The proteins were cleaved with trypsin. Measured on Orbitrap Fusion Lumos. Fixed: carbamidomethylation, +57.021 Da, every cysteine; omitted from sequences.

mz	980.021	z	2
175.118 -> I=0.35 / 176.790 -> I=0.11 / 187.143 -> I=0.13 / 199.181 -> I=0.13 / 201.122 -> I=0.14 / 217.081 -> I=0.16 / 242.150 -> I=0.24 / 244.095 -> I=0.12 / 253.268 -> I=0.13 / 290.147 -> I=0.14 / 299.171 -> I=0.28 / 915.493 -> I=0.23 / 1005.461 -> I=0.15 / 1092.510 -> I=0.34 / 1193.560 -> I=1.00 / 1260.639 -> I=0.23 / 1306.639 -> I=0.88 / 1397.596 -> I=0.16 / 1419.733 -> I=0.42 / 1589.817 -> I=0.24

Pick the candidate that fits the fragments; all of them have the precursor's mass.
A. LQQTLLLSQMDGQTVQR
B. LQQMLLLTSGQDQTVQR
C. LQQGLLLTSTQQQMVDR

Option C: LQQGLLLTSTQQQMVDR.

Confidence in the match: near certain
Interpreted peaks: 175.118: y1; 242.150: b2; 290.147: y2; 299.171: internal QGL; 1005.461: y8; 1092.510: y9; 1193.560: y10; 1306.639: y11; 1419.733: y12; 1589.817: y14